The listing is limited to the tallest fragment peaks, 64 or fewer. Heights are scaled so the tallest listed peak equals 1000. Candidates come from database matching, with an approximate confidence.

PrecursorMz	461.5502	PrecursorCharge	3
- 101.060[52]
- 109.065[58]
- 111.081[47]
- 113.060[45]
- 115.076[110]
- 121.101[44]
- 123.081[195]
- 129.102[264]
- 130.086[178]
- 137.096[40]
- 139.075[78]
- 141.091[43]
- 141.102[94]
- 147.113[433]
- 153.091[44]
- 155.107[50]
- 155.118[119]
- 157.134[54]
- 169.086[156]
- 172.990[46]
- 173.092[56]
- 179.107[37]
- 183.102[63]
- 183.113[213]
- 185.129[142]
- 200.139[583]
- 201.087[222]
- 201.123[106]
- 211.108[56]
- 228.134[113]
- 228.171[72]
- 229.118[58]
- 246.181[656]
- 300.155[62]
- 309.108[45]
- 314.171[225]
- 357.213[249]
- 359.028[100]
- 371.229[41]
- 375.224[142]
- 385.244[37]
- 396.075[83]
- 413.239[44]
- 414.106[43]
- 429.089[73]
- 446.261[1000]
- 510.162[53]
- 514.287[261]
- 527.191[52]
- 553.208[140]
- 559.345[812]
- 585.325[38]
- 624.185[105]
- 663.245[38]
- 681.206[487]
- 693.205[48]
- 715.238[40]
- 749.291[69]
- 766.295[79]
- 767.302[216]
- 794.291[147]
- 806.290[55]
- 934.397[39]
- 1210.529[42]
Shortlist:
- NLDLDSIIAEVK + an iron(III) ion in place of three protons (+52.911 Da) (site open)	probable, 90%
Ions assigned:
ion	m/z
y1-H2O	129.102
y1-NH3	130.086
y1	147.113
internal IA-CO	157.134
internal AE-CO	173.092
internal SI-H2O	183.113
internal IA	185.129
a2	200.139
internal AE	201.087
internal SI	201.123
b2-NH3	211.108
b2	228.134
y2-H2O	228.171
internal LD	229.118
y2	246.181
internal AEV	300.155
internal IAE	314.171
y3-H2O	357.213
y7-H2O²⁺	371.229
y3	375.224
internal SIIA	385.244
b3	396.075
internal IAEV	413.239
y4	446.261
y5	559.345
b5	624.185
b6-H2O	693.205
b7-H2O	806.290

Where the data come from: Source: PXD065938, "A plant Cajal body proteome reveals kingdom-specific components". Origin (species): Nicotiana benthamiana. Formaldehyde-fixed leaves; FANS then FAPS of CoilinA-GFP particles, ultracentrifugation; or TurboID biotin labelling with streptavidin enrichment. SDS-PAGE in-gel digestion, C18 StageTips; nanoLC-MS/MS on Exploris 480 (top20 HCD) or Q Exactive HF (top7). Sample details: material: leaf; extract: streptavidin-enriched biotinylated proteins; treatment: biotin labelling; method: Q Exactive HF, top7; pooled peak list. The digesting enzyme was trypsin. Processing: isotope clusters collapsed and converted to charge 1; other peaks left as measured.